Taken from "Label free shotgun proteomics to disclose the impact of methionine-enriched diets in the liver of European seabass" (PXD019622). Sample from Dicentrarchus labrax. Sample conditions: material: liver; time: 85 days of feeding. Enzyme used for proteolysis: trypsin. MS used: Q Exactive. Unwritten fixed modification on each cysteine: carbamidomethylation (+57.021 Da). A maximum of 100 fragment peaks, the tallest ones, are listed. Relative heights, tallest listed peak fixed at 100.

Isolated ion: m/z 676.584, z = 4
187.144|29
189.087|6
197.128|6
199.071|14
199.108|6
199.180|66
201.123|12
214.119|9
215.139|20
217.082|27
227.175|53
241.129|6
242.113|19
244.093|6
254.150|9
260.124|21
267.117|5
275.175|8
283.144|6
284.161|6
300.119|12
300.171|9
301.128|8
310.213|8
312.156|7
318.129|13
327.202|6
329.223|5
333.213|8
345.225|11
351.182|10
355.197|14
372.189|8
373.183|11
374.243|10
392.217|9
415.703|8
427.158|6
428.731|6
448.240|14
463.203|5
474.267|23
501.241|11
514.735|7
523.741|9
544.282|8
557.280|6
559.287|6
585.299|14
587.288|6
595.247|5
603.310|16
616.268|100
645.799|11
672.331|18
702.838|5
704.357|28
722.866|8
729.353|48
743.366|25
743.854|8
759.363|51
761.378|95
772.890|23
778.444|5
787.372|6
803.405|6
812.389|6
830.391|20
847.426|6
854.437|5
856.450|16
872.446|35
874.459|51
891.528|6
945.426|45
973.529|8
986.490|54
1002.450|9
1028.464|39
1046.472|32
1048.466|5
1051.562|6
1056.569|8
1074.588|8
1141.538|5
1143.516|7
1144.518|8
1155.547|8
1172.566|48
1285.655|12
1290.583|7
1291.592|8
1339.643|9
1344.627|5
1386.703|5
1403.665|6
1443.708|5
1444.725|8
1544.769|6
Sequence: TRDQDLTDTITGTLWNLSSHDSVK
Estimated probability: 99%
Alternatives: nothing close
PTMs: none
Formula: C114H183N33O43
Monoisotopic mass: 2702.3148 Da
Share of listed intensity explained: 53%
Bonds covered: 18 of 23
Observed mass: 2702.307 Da
Order taken from the database: T1-D3, T11-G12, S22-K24
Fragment annotation: 616.268: b5, 986.490: y9, 759.363: y7, 1172.566: y10, 729.353: b6, 945.426: b8, 1028.464: b9-18, 872.446: y8, 1046.472: b9, 187.144: internal LT-28, 217.082: internal TD, 772.890: y14^2+, 260.124: internal TGT, 215.139: internal LT, 242.113: internal TGT-18, 672.331: y6, 585.299: y5, 448.240: y4, 199.071: internal TD-18, 318.129: internal TDT, 201.123: internal LS, 300.119: internal TDT-18, 1285.655: y11, 501.241: b4, 373.183: b3, 523.741: b9^2+, 300.171: internal LW, 333.213: y3, 415.703: b7^2+, 301.128: internal WN, 1155.547: y10-17, 514.735: b9-18^2+, 241.129: b2-17, 1544.769: y14, 197.128: internal LT-18, 189.087: internal TD-28, 427.158: internal SSHD, 812.389: b7-18, 244.093: internal DQ, 1386.703: y12, 854.437: y8-18, 1141.538: b10-18